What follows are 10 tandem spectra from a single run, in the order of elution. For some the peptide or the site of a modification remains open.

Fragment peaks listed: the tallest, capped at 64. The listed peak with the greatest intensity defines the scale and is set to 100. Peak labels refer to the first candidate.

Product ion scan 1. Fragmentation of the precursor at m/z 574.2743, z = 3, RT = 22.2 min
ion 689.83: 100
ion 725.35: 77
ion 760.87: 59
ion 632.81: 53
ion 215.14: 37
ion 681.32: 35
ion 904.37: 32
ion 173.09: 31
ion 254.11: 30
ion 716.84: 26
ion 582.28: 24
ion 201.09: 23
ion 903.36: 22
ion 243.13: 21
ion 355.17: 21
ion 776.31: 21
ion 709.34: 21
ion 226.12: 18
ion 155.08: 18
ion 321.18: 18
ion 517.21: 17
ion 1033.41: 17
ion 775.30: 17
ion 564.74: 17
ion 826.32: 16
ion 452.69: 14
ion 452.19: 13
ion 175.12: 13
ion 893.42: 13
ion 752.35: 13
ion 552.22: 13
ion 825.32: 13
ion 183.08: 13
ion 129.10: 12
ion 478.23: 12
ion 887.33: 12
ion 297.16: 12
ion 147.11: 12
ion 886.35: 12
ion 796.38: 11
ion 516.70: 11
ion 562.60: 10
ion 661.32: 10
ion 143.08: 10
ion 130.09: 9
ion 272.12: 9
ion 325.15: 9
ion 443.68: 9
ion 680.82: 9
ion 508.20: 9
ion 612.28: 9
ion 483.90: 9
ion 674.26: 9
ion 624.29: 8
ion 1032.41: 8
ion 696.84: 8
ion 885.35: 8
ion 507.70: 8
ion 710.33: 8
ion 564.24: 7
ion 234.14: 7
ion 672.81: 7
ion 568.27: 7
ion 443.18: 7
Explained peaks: 175.12 = y1, 612.28 = y5, 709.34 = y6, 355.17 = y6++, 893.42 = y8, 582.28 = y10++, 632.81 = y11++, 689.83 = y12++, 725.35 = y13++, 483.90 = y13+++, 760.87 = y14++, 201.09 = b2, 272.12 = b3, 680.82 = b14++, 624.29 = y11-NH3++, 681.32 = y12-NH3++, 716.84 = y13-NH3++, 752.35 = y14-NH3++, 183.08 = b2-H2O, 254.11 = b3-H2O, 325.15 = b4-H2O, 173.09 = a2, 568.27 = precursor-H2O+++, 143.08 = internal AA, 155.08 = internal PG
Suggested sequence: EAAANTNRPSPGGHE(cam)R (confidence 60%); else EAAANTNRPSPGGH(cam)ER (confidence 15%); else anything else (confidence 25%)

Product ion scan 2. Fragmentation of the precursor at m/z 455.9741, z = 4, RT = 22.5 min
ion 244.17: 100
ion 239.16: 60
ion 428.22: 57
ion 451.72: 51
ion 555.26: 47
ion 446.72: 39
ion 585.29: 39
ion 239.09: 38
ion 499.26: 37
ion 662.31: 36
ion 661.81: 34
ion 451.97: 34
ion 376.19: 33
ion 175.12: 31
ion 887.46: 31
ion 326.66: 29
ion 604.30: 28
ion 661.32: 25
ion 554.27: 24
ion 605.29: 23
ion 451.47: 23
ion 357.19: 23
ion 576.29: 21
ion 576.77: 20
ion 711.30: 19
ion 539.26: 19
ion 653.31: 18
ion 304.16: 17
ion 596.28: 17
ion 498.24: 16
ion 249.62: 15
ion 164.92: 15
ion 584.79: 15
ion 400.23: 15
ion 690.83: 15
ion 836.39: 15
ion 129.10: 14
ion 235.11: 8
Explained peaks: 175.12 = y1, 304.16 = y2, 498.24 = y4, 249.62 = y4++, 555.26 = y5, 326.66 = y6++, 836.39 = y8, 554.27 = y10++, 661.81 = y12++, 357.19 = b3, 428.22 = b4, 499.26 = b5, 585.29 = b11++, 690.83 = b14++, 596.28 = b6-NH3, 576.29 = b11-H2O++, 576.77 = b11-NH3++, 400.23 = a4, 451.47 = precursor-H2O++++, 451.72 = precursor-NH3++++, 451.97 = precursor-NH3++++ isotope, 662.31 = y12++ isotope
Suggested sequence: REAAANTN(deam)RPSPGGHER (confidence 60%); else REAAAN(deam)TNRPSPGGHER (confidence 35%)

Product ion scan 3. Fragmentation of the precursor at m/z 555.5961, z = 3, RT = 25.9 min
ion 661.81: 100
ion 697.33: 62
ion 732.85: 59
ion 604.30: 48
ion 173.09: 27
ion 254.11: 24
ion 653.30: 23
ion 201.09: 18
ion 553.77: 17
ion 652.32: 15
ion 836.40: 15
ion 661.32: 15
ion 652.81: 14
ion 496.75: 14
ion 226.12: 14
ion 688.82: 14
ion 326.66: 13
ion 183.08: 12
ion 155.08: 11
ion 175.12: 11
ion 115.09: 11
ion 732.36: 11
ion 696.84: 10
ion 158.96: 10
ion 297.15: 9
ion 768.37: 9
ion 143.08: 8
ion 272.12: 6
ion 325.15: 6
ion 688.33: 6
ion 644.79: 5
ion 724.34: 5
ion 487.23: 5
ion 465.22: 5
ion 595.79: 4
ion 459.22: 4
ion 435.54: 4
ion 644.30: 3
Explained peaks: 175.12 = y1, 652.32 = y6, 326.66 = y6++, 836.40 = y8, 496.75 = y9++, 553.77 = y10++, 604.30 = y11++, 661.81 = y12++, 697.33 = y13++, 465.22 = y13+++, 732.85 = y14++, 768.37 = y15++, 201.09 = b2, 272.12 = b3, 595.79 = y11-NH3++, 652.81 = y12-H2O++, 653.30 = y12-NH3++, 688.33 = y13-H2O++, 688.82 = y13-NH3++, 724.34 = y14-NH3++, 183.08 = b2-H2O, 254.11 = b3-H2O, 325.15 = b4-H2O, 173.09 = a2, 115.09 = internal AA-CO, 143.08 = internal AA, 155.08 = internal PG, 487.23 = internal N(deam)TNR
Suggested sequence: EAAAN(deam)TNRPSPGGHER (confidence 98%)
PTMs: deamidation on N5
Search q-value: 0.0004
Residues whose order the peaks leave open: P9-S10, P11-E15

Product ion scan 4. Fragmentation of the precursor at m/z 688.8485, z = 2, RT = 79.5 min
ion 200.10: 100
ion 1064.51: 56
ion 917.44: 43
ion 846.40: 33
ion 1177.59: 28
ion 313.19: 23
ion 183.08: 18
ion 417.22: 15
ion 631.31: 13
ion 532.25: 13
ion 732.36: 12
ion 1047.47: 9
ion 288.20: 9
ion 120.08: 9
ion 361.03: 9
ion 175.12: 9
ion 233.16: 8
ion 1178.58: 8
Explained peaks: 175.12 = y1, 631.31 = y5, 732.36 = y6, 846.40 = y7, 917.44 = y8, 1064.51 = y9, 1177.59 = y10, 200.10 = b2, 313.19 = b3, 1047.47 = y9-NH3, 183.08 = b2-NH3, 120.08 = immonium F
Suggested sequence: AQIFANTVD(cam)NAR (confidence 40%); else anything else (confidence 60%)

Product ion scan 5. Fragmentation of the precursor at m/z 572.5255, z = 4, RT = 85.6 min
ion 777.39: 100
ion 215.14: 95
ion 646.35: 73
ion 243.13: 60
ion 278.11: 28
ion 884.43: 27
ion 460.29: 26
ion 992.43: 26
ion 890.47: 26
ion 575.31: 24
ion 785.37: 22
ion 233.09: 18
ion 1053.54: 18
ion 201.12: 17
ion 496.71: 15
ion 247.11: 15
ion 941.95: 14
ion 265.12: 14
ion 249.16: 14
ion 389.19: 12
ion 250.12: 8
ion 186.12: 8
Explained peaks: 460.29 = y3, 575.31 = y4, 646.35 = y5, 777.39 = y6, 389.19 = y6++, 890.47 = y7, 1053.54 = y8, 884.43 = y14++, 243.13 = b2, 215.14 = a2, 250.12 = internal YN-CO, 278.11 = internal YN
Suggested sequence: LEYNYNSHNVYIMADK(cam)QK (confidence 30%); else LEYNYNSHNVYIMAD(cam)KQK (confidence 5%); else anything else (confidence 65%)

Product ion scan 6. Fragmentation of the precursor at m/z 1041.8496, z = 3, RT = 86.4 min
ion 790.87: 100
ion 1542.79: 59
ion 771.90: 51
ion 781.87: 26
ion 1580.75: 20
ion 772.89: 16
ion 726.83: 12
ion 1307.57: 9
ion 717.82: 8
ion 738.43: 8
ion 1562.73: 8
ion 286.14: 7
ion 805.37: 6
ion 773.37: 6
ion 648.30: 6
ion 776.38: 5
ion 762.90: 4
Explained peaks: none
Suggested sequence: unidentified

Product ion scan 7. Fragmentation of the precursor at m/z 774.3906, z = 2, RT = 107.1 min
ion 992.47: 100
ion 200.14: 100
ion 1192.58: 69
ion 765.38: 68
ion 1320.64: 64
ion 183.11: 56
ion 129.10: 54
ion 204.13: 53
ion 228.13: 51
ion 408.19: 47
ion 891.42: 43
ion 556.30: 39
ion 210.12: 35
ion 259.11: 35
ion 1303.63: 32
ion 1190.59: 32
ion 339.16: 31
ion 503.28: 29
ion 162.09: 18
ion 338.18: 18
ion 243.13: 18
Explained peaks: 503.28 = y4, 891.42 = y7, 992.47 = y8, 1192.58 = y10, 1320.64 = y11, 228.13 = b2, 556.30 = b5, 129.10 = y1-H2O, 1303.63 = y11-NH3, 210.12 = b2-H2O, 338.18 = b3-H2O, 339.16 = b3-NH3, 200.14 = a2, 765.38 = precursor-H2O++
Suggested sequence: QVQSLTC(cam)EVD(cam)ALK (confidence 30%); else QVQSLTC(cam)EVDALK(cam) (confidence 5%); else anything else (confidence 65%)

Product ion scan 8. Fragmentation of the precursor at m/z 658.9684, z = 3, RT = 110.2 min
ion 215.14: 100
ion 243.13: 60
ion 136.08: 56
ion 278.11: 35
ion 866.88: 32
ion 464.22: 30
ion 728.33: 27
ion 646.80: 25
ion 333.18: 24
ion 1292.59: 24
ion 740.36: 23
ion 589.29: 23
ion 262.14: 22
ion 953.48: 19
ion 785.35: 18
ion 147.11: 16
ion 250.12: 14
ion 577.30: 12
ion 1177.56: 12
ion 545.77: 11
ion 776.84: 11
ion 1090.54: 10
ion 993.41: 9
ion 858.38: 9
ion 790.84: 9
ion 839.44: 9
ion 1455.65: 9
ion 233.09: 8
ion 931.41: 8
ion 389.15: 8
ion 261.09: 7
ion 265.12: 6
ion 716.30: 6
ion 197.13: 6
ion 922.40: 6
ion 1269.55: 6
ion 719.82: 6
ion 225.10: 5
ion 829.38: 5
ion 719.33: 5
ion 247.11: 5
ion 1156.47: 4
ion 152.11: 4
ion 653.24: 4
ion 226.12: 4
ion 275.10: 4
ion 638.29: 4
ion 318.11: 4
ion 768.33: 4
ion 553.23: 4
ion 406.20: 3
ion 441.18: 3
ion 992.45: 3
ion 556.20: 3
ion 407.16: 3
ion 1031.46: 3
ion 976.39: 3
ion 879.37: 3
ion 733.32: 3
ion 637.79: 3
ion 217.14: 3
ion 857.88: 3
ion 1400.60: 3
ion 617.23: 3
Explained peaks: 147.11 = y1, 262.14 = y2, 333.18 = y3, 464.22 = y4, 577.30 = y5, 740.36 = y6, 953.48 = y8, 1090.54 = y9, 545.77 = y9++, 1177.56 = y10, 589.29 = y10++, 1292.59 = y11, 646.80 = y11++, 1455.65 = y12, 728.33 = y12++, 785.35 = y13++, 866.88 = y14++, 931.41 = y15++, 243.13 = b2, 406.20 = b3, 637.79 = y11-H2O++, 638.29 = y11-NH3++, 719.33 = y12-H2O++, 776.84 = y13-NH3++, 857.88 = y14-H2O++, 858.38 = y14-NH3++, 922.40 = y15-H2O++, 215.14 = a2, 225.10 = internal SH, 250.12 = internal YN-CO, 278.11 = internal YN, 318.11 = internal MAD, 389.15 = internal EYN-H2O, 407.16 = internal EYN, 441.18 = internal YNY, 556.20 = internal YNYN(deam), 136.08 = immonium Y, 719.82 = y12-H2O++ isotope
Suggested sequence: LEYNYN(deam)SHNVYIMADK (confidence 99%)
PTMs: deamidation on N6
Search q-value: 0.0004
Residues whose order the peaks leave open: N9-V10

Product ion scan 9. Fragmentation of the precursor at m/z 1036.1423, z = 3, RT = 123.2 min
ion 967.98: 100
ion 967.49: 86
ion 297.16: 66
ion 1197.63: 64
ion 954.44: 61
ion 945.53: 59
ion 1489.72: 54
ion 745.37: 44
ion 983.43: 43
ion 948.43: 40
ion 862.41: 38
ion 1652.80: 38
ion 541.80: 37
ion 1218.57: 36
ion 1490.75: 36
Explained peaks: 945.53 = y8, 541.80 = y9++, 1197.63 = y10, 1489.72 = y12, 745.37 = y12++, 1652.80 = y13, 862.41 = y14++, 967.49 = y16++, 1218.57 = y20++, 954.44 = y24+++, 297.16 = internal PAQ
Suggested sequence: SSAPAQEEEEDPLAYYEN(deam)HTSQIEIVR (confidence 90%)
PTMs: deamidation on N18
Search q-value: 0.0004
Residues whose order the peaks leave open: S1-A3, P4-E7, E8-D11, P12-L13, Y16-E17, T20-R27

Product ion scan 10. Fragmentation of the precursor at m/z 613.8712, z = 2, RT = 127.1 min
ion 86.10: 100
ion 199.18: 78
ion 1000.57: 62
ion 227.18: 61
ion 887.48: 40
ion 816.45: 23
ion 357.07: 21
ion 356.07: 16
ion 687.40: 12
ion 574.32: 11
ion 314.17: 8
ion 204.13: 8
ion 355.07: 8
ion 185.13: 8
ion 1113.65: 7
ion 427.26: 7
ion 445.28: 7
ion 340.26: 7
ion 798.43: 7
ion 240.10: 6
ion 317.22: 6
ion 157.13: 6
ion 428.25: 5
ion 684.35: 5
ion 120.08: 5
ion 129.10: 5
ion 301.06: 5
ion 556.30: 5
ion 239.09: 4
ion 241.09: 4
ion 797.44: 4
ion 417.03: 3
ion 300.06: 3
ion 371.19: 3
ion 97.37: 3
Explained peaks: none
Suggested sequence: no reliable match

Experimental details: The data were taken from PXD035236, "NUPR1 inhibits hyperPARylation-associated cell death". Sampled organism(s): Homo sapiens. Conditions of this sample: strain: MiaPaCa-2; material: cell lysate immunoprecipitate; genotype: GFP-NUPR1 overexpression; treatment: control (complete DMEM); time: 24 h; extract: anti-GFP immunoprecipitation (GFP-Trap). enzyme=trypsin. MS instrument: Q Exactive Plus | fragmentation: HCD.